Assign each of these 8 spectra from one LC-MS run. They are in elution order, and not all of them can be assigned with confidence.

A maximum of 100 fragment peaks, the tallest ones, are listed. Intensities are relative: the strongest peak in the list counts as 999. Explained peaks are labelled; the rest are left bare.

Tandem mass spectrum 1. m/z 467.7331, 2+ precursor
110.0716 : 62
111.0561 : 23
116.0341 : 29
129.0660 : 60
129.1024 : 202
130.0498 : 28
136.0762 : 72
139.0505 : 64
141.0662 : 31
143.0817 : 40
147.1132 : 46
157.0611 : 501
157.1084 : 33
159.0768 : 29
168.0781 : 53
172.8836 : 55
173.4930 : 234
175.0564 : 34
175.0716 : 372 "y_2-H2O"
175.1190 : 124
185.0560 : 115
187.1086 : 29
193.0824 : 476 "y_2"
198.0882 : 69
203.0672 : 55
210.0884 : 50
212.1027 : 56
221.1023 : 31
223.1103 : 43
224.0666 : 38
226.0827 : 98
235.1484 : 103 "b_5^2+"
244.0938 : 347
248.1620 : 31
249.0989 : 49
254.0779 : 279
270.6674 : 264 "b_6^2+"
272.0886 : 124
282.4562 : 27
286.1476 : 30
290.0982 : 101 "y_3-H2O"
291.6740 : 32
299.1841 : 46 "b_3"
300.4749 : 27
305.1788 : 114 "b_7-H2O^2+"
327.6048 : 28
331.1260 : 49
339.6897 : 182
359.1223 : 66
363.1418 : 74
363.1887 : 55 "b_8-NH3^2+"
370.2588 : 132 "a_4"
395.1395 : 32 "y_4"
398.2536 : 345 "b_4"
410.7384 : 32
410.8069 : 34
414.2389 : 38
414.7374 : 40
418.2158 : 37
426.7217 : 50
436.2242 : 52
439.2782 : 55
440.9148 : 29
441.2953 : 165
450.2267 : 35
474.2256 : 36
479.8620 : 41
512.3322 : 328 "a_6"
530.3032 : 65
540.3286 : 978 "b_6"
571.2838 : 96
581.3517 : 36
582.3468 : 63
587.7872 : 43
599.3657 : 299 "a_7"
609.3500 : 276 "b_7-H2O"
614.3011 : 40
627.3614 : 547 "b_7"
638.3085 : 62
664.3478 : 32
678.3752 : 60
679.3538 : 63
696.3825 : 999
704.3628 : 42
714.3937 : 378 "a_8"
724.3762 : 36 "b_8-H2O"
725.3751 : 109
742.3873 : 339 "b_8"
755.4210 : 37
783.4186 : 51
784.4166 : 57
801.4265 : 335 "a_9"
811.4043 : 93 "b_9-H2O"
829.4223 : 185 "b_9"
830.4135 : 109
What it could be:
  RAAVAASS(+27.99)SS (confidence 0.75)
  RAAVAASSSS(+27.99) (confidence 0.10)
  RAAVAASSS(+27.99)S (confidence 0.05)
These differ only in where the modification sits.
Protein: Large ribosomal subunit protein eL37 (RPL37, P61927)

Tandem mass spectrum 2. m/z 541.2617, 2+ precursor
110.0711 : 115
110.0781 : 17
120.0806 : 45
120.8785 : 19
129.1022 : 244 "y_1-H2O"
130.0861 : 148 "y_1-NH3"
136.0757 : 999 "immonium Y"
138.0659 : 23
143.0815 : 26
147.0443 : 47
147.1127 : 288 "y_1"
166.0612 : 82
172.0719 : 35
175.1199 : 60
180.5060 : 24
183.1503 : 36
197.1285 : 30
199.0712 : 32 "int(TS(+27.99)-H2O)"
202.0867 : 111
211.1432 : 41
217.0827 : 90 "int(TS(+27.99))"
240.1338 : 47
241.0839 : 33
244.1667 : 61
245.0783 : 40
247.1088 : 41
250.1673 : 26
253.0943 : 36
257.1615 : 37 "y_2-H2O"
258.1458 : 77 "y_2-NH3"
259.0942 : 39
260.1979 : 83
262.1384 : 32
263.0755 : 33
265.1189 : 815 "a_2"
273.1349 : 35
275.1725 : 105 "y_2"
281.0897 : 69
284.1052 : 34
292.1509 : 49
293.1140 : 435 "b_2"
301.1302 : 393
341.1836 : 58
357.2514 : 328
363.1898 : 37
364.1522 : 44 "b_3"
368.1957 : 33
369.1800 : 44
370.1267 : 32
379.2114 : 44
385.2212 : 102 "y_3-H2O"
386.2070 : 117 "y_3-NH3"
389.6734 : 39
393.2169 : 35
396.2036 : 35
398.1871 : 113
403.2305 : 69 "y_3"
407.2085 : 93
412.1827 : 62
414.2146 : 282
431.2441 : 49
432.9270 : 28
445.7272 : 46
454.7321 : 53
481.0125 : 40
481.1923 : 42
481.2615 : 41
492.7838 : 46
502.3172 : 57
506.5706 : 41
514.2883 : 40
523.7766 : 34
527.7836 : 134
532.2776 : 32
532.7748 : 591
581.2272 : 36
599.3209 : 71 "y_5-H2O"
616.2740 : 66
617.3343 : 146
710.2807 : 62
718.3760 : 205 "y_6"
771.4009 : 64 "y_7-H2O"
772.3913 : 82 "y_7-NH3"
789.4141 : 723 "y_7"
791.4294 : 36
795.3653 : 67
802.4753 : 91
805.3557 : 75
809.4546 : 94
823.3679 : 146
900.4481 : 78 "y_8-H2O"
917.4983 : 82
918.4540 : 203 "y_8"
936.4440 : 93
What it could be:
  YEATS(+27.99)VQQK (confidence 0.85)
Mods: formylation on S5 | Formula: C46H72N12O18 | Matched intensity: 49% | Bond coverage: 6 of 8 | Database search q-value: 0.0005 | Protein: Torsin-1A-interacting protein 1 (TOR1AIP1, Q5JTV8)

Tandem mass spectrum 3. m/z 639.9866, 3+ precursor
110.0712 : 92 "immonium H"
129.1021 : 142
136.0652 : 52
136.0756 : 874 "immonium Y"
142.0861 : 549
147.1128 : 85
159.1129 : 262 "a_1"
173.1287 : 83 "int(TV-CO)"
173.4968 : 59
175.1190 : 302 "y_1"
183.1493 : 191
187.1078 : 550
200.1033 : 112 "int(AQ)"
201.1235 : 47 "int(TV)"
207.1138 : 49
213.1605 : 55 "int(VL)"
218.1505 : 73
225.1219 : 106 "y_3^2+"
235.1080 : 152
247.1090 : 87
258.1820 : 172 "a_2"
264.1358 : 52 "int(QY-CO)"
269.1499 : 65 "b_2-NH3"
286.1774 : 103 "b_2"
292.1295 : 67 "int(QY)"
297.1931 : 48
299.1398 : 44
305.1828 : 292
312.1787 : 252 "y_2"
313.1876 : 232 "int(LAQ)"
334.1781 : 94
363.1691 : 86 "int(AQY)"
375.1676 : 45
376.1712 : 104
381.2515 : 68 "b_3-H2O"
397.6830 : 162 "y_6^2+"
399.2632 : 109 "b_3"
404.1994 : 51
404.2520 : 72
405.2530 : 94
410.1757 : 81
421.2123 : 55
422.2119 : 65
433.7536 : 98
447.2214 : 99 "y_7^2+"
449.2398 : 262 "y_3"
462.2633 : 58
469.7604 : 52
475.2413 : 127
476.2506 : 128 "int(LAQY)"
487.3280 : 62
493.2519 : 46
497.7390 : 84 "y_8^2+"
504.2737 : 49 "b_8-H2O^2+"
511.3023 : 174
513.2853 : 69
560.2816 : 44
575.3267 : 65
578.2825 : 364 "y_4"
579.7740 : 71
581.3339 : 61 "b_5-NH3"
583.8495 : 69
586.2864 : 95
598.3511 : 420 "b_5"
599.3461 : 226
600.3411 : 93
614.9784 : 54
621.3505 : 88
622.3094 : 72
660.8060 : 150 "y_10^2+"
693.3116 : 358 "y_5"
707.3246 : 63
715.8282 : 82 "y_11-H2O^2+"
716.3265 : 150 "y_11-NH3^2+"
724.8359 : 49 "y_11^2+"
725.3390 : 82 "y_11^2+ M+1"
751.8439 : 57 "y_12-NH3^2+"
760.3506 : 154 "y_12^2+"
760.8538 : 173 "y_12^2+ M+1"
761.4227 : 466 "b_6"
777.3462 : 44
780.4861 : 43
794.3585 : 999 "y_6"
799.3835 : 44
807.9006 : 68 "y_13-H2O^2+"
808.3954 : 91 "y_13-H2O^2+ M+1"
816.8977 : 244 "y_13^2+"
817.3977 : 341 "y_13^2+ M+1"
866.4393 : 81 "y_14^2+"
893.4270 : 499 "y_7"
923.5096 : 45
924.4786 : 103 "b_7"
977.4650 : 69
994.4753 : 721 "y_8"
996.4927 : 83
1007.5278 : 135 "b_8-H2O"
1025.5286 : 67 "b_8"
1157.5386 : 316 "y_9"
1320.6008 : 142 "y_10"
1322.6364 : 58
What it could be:
  K(+58.01)VLAQYYTVTDEHHR (confidence 0.75)

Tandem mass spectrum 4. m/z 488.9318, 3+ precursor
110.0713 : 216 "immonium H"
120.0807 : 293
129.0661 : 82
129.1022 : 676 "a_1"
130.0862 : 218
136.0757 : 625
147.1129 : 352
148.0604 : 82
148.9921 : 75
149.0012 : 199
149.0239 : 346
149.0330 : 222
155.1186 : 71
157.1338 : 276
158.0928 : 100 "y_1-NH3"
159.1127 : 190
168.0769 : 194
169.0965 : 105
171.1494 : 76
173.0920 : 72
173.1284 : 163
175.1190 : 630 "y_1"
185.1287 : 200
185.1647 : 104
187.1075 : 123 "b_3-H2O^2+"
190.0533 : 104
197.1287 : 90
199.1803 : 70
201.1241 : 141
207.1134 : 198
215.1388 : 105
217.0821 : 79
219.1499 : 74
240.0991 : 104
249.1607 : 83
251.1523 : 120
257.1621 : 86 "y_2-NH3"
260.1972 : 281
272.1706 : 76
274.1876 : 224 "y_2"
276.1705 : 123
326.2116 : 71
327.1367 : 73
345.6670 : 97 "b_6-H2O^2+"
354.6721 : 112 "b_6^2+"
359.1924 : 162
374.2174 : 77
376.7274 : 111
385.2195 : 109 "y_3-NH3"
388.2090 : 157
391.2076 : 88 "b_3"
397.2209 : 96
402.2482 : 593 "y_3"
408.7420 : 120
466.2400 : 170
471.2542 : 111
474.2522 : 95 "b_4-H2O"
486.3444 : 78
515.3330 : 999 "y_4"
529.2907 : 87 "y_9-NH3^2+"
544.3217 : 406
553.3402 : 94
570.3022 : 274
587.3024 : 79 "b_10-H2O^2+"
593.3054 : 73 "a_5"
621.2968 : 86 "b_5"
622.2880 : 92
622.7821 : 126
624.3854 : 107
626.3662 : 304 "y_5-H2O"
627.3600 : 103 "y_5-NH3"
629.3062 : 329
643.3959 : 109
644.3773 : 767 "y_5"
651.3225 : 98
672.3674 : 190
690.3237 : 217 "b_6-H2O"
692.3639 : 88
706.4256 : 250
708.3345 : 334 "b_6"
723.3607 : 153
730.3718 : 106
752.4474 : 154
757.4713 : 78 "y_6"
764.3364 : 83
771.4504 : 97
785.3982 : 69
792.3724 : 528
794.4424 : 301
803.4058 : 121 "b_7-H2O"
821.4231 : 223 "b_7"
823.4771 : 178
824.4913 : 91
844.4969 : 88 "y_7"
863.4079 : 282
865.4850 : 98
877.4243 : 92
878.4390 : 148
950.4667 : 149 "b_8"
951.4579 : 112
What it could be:
  K(+27.99)PHTESLELQVR (confidence 0.30)
  KPHT(+27.99)ESLELQVR (confidence 0.30)
  (+27.99)-KPHTESLELQVR (confidence 0.15)
  KPHTES(+27.99)LELQVR (confidence 0.05)
These differ only in where the modification sits.
Protein: Extended synaptotagmin-1 (ESYT1, Q9BSJ8)

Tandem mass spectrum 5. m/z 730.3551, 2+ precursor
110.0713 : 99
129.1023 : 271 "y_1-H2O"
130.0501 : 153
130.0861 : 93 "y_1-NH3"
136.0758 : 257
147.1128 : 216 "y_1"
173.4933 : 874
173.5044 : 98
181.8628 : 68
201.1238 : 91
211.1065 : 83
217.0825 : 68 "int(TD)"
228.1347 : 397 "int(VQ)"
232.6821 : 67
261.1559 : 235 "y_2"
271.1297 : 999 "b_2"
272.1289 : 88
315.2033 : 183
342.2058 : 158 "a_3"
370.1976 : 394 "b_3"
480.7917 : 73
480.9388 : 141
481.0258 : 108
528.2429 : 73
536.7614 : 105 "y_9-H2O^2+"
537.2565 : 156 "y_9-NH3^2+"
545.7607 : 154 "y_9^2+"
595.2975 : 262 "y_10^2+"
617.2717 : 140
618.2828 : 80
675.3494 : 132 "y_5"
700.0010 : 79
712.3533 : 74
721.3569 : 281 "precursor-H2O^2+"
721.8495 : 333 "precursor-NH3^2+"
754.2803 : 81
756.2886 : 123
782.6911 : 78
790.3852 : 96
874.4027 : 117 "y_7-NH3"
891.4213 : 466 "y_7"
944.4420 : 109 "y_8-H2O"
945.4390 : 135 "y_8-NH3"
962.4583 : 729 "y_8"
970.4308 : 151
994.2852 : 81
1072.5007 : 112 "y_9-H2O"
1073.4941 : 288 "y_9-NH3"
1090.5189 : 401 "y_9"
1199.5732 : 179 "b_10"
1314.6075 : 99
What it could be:
  (+27.99)-LEVQATDREENK (confidence 0.90)
Mods: formylation on the N-terminus | Formula: C59H98N18O25 | Matched intensity: 66% | Bond coverage: 7 of 11 | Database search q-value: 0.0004 | Protein: DNA topoisomerase 1 (TOP1, P11387)

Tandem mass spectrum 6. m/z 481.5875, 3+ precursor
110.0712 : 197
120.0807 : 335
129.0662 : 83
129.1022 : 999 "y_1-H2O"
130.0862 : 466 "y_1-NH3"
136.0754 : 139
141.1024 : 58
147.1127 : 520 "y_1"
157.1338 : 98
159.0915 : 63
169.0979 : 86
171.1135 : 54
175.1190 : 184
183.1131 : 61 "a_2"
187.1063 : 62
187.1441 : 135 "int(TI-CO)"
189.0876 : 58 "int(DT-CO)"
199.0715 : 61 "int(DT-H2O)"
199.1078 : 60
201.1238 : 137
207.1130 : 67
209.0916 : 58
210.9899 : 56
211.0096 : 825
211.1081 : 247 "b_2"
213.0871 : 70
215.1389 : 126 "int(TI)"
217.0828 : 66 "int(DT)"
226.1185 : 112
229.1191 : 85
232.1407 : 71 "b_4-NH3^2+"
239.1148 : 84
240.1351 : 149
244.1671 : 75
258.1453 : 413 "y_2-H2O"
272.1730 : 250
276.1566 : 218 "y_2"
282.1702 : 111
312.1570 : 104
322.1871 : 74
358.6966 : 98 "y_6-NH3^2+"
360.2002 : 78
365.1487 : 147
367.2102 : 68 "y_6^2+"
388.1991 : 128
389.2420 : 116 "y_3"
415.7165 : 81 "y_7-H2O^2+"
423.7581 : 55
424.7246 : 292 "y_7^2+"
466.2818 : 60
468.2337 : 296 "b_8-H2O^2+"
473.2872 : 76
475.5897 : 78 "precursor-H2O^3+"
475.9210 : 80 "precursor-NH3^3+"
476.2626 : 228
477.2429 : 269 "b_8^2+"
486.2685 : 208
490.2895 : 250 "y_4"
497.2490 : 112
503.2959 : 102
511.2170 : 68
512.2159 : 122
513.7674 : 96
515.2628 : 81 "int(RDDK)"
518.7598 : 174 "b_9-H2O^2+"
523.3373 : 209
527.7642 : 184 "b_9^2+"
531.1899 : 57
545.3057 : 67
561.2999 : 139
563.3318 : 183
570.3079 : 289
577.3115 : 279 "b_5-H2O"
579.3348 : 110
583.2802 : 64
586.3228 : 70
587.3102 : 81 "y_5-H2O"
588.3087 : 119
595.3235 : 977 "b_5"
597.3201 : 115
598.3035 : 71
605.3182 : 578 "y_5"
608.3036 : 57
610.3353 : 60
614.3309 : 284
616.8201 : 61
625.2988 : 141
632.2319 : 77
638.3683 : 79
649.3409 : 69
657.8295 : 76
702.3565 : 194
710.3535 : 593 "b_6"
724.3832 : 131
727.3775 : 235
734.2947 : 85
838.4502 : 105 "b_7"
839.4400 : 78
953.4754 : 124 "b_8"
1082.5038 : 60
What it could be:
  LD(-18.01)LRDDKDTIEK (confidence 0.75)
  LDLRD(-18.01)DKDTIEK (confidence 0.10)
These differ only in where the modification sits.

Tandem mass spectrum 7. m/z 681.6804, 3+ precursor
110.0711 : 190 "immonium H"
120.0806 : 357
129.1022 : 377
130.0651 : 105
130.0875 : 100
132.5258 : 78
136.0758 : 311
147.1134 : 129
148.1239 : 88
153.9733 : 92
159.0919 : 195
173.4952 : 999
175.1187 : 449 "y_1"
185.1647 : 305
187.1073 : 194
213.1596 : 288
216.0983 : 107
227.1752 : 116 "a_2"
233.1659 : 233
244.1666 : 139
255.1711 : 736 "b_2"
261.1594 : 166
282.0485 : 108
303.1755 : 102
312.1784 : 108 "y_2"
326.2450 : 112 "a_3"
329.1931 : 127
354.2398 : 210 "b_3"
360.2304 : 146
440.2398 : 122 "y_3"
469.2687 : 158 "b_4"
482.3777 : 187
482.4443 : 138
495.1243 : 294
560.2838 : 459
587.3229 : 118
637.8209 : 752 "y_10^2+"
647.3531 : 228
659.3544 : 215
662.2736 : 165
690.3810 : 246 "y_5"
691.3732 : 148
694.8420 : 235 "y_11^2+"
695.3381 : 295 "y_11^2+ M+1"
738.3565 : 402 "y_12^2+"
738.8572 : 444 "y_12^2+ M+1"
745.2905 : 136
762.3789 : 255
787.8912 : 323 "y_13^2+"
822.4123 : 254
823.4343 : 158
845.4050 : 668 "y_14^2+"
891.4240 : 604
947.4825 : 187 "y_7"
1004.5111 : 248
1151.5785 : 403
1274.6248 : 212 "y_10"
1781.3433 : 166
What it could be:
  (+27.99)-ILVDVSNPTEQEHLQHR (confidence 0.80)

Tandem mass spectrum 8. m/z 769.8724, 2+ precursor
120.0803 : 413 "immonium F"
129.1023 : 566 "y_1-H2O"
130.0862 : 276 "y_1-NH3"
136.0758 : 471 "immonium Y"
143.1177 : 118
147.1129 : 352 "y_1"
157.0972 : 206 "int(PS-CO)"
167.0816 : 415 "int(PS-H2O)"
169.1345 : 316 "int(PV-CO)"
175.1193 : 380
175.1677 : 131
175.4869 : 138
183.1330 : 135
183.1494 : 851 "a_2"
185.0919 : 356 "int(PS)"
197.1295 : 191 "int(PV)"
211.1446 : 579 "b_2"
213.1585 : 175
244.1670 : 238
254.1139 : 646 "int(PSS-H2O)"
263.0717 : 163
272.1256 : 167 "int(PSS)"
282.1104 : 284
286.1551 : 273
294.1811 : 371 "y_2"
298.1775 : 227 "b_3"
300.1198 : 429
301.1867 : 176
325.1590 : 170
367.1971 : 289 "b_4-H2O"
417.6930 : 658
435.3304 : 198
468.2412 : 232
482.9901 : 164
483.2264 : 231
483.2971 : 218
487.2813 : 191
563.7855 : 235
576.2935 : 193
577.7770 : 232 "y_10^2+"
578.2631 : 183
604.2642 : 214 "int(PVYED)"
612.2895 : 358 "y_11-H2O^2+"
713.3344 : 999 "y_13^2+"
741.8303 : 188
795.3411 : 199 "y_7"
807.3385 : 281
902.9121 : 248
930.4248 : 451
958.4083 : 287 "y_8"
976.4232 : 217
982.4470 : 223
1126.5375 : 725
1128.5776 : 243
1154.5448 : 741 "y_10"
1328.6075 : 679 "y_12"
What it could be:
  LPSSPVYEDAAS(+27.99)FK (confidence 0.70)
  LPSS(+27.99)PVYEDAASFK (confidence 0.05)
These differ only in where the modification sits.

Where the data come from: The biological material was derived from Homo sapiens. Sample details: material: immortalized podocytes, streptavidin pulldown; treatment: BioID bait Rac1; genotype: nucleotide-free mutant. The proteins had been digested by trypsin. Spectra were acquired on Orbitrap Fusion.